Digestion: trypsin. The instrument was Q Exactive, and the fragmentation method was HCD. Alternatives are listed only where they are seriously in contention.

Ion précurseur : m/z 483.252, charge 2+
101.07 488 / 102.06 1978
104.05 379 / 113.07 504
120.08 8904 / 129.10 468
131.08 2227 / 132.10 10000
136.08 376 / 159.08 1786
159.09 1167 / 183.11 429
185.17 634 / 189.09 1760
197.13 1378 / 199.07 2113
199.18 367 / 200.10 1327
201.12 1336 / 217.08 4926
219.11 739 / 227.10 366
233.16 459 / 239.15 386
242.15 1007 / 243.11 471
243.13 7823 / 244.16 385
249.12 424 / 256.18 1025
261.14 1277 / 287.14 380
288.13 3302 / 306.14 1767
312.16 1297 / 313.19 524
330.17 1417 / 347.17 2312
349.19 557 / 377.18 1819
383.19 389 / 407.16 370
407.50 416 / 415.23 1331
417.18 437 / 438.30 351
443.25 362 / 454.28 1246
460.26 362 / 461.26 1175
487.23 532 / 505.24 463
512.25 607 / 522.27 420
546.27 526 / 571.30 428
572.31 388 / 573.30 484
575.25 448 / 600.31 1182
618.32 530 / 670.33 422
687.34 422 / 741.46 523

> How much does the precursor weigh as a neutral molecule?
964.489 Da = 2 × (m/z − 1.00728).

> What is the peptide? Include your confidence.
GTFAQLSEL [99%]

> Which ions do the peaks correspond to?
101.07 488 imm. Q / 102.06 1978 imm. E
104.05 379 n/a / 113.07 504 n/a
120.08 8904 imm. F / 129.10 468 n/a
131.08 2227 a2 / 132.10 10000 y1
136.08 376 n/a / 159.08 1786 b2
159.09 1167 n/a / 183.11 429 internal LS-H2O
185.17 634 n/a / 189.09 1760 internal SE-CO
197.13 1378 n/a / 199.07 2113 internal SE-H2O
199.18 367 n/a / 200.10 1327 internal AQ
201.12 1336 internal LS / 217.08 4926 internal SE
219.11 739 internal FA / 227.10 366 n/a
233.16 459 n/a / 239.15 386 n/a
242.15 1007 internal QL / 243.11 471 n/a
243.13 7823 y2-H2O / 244.16 385 n/a
249.12 424 internal TF / 256.18 1025 n/a
261.14 1277 y2 / 287.14 380 n/a
288.13 3302 b3-H2O / 306.14 1767 b3
312.16 1297 n/a / 313.19 524 internal AQL
330.17 1417 y3-H2O / 347.17 2312 internal FAQ
349.19 557 a4 / 377.18 1819 b4
383.19 389 n/a / 407.16 370 n/a
407.50 416 n/a / 415.23 1331 n/a
417.18 437 n/a / 438.30 351 n/a
443.25 362 y4-H2O / 454.28 1246 n/a
460.26 362 internal FAQL / 461.26 1175 y4
487.23 532 b5-H2O / 505.24 463 b5
512.25 607 n/a / 522.27 420 n/a
546.27 526 n/a / 571.30 428 y5-H2O
572.31 388 n/a / 573.30 484 n/a
575.25 448 n/a / 600.31 1182 b6-H2O
618.32 530 b6 / 670.33 422 n/a
687.34 422 b7-H2O / 741.46 523 n/a

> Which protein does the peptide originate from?
Hemoglobin subunit gamma-2 (HBG2, P69892), residues 84 to 92; it is shared, with other genes numbering 1.